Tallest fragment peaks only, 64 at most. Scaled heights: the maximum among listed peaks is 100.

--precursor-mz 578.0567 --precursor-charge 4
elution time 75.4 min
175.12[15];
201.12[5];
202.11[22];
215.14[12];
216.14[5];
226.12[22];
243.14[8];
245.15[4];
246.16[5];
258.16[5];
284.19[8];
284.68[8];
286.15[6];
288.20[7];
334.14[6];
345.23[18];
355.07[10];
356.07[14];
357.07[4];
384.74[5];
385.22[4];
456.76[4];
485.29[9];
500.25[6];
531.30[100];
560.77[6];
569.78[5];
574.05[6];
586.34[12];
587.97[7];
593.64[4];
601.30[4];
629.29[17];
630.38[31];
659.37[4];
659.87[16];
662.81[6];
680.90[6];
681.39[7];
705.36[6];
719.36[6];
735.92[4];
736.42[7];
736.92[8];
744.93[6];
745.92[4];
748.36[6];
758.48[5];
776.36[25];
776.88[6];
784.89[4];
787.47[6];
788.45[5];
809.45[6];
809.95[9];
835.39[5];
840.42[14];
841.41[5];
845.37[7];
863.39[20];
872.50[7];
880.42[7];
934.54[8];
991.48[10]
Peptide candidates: {"DLRDEFSKFGELNKVWVAR": "99%"}
PTMs: none
Molecular formula: C105H161N29O30
Calculated mass: 2308.1964 Da
Cleavages seen: 15 of 18
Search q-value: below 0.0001
Protein: Similar to arginine/serine-rich splicing factor 7 (Esi_0638_0002, D7G5E4)
Location: 22-40
Taxon: Ectocarpus siliculosus
Observed mass: 2308.198 Da
Peaks accounted for: 175.12 -> y1; 201.12 -> a2; 215.14 -> internal-EL-CO; 216.14 -> internal-SK; 243.14 -> internal-EL; 246.16 -> y2; 258.16 -> internal-VW-CO; 286.15 -> internal-VW; 334.14 -> internal-FGE; 345.23 -> y3; 385.22 -> b3; 500.25 -> b4; 531.30 -> y4; 560.77 -> b9-H2O++; 569.78 -> b9++; 586.34 -> y10++; 593.64 -> b15+++; 601.30 -> a5; 629.29 -> b5; 630.38 -> y5; 659.87 -> y11++; 662.81 -> b11++; 719.36 -> b12++; 748.36 -> a6; 758.48 -> y6; 776.36 -> b6; 835.39 -> a7; 840.42 -> b14++; 845.37 -> b7-H2O; 863.39 -> b7; 872.50 -> y7; 991.48 -> b8

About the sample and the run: Sampled organism(s): Ectocarpus siliculosus. Experimental condition: strain: Ec32; material: histones from isolated nuclei; extract: acid-extracted histones, SDS-PAGE gel band, protease digest. Peptides were produced with trypsin as the protease. The spectra come from Q Exactive HF-X, and fragmentation was by HCD.